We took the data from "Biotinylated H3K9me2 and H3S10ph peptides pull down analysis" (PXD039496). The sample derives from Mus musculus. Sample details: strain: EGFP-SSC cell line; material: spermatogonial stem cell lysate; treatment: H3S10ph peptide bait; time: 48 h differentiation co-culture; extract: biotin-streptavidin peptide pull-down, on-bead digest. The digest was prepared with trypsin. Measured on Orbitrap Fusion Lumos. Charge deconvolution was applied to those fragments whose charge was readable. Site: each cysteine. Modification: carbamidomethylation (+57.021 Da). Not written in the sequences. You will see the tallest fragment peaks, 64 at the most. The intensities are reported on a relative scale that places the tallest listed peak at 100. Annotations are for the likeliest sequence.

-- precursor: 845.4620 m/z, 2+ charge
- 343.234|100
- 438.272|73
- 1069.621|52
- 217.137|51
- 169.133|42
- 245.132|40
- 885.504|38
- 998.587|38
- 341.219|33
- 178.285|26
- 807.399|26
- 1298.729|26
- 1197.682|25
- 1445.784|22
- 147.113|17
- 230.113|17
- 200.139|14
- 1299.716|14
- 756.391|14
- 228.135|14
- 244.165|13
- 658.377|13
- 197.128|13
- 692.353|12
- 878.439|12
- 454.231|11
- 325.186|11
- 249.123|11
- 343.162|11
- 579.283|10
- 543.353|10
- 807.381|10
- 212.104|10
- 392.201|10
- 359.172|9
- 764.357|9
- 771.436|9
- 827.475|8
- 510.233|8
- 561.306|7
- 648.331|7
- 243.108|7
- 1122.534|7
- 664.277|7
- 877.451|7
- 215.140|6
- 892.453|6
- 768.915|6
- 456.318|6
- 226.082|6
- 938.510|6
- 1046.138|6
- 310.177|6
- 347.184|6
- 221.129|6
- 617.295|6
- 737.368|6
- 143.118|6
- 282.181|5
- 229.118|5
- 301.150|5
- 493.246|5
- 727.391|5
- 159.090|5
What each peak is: 147.113 y1 +K; 343.234 y3 +PV; 456.318 y4 +I; 543.353 y5 +S; 658.377 y6 +D; 885.504 y8 +NL; 998.587 y9 +L; 1069.621 y10 +A; 1197.682 y11 +Q; 1298.729 y12 +T; 245.132 b2 +IM; 392.201 b3 +F; 493.246 b4 +T; 217.137 a2; 169.133 PV-CO internal; 197.128 PV internal; 200.139 LN-CO internal; 212.104 TQ-H2O internal; 221.129 FT-CO internal; 228.135 LN internal; 229.118 LD internal; 230.113 TQ internal; 249.123 FT internal; 301.150 TQA internal; 341.219 LNL internal; 343.162 NLD internal
Proposed peptide: IMFTQALNLDSIPVK (firm)
Modifications: none | Theoretical neutral mass: 1688.9171 Da | Precursor error: -4.5 ppm | Backbone bonds with an ion: 11 of 14 | Source protein: Nucleolar pre-ribosomal-associated protein 1 (Urb1, Q571H0) | Residues: 438-452 | Protein's organism: Mus musculus | Neutral mass: 1688.909 Da | Stretches of unproven order: I1-M2, N8-L9, P13-V14